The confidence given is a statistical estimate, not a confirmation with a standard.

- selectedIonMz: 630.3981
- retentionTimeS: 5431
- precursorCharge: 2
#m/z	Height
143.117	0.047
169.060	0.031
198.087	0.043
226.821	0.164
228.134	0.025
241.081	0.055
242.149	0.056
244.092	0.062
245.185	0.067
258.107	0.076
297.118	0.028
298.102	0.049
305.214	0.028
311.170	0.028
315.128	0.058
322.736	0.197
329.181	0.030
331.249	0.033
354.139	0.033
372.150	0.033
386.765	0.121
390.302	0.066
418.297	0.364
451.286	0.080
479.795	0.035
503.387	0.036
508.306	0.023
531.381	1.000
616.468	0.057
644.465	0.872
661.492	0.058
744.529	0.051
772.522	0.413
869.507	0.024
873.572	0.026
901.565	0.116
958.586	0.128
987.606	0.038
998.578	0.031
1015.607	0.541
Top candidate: (tmtpro)-LLLQEGGLI
Confidence: 99%
Close rivals: none
PTMs: a TMTpro tag on the N-terminus | Chemical formula: C52[13C]7H103N11[15N]2O16 | Monoisotopic mass: 1258.7821 Da | Mass error: -0.4 ppm | Bonds covered: 7 of 8 | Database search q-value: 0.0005 | Protein's organism: Bdellovibrio bacteriovorus
Interpreted peaks:
228.134  internal GGL
242.149  internal LQ
244.092  internal EGG
245.185  y2
258.107  internal QE
297.118  internal QEG-H2O
305.214  whole tag
315.128  internal QEG
372.150  internal QEGG
390.302  a1
418.297  b1
503.387  a2
531.381  b2
616.468  a3
644.465  b3
744.529  a4
772.522  b4
873.572  a5
901.565  b5
958.586  b6
987.606  a7
998.578  b7-NH3
1015.607  b7

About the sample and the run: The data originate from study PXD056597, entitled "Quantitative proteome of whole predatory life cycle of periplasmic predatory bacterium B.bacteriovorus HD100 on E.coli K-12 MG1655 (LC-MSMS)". Taxonomy: Bdellovibrio bacteriovorus HD100. The sample: strain: HD100 and K-12 MG1655; material: cell pellet; genotype: wild type; medium: Ca/HEPES buffer. The digest was prepared with trypsin. Run on Orbitrap Fusion Lumos.